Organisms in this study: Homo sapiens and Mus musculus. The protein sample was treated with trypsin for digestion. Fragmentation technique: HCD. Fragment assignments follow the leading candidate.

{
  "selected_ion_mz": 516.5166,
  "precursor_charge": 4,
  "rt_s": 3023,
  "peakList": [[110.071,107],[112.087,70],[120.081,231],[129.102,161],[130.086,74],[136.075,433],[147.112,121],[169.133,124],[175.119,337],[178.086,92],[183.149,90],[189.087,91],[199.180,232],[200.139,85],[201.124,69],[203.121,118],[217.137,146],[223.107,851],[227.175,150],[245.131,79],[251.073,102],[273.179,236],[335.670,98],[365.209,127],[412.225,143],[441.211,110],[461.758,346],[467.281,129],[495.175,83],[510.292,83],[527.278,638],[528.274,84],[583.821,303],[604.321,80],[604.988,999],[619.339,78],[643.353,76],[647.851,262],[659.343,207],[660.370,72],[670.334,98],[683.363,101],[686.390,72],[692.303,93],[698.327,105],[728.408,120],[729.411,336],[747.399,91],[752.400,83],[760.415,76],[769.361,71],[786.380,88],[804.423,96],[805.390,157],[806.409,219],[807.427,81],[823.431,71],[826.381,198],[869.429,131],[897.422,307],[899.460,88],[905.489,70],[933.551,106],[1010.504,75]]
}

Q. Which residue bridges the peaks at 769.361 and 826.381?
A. The two peaks differ by 57.020; this matches glycine (G), residue mass 57.021.

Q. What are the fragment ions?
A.
m/z 112.087: R-17 immonium
m/z 136.075: Y immonium
m/z 175.119: y1
m/z 217.137: internal LM-28
m/z 223.107: a2
m/z 245.131: internal LM
m/z 273.179: y4^2+
m/z 412.225: y6^2+
m/z 461.758: y7^2+
m/z 527.278: y8^2+
m/z 583.821: y9^2+
m/z 604.988: y16^3+
m/z 619.339: y10^2+
m/z 643.353: y5-17
m/z 647.851: y11^2+
m/z 659.343: y17^3+
m/z 670.334: a6
m/z 683.363: y12^2+
m/z 698.327: b6
m/z 747.399: y14^2+
m/z 769.361: b7
m/z 806.409: y6-17
m/z 826.381: b8
m/z 869.429: a9
m/z 897.422: b9
m/z 905.489: y7-17
m/z 1010.504: b10

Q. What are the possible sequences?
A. SYYRGAAGALMVYDITRR
ID confidence: 99%
Not ruled out: none in contention

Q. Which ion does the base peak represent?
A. It is y16^3+ at m/z 604.988: the last 16 residues (YRGAAGALMVYDITRR), charge 3+.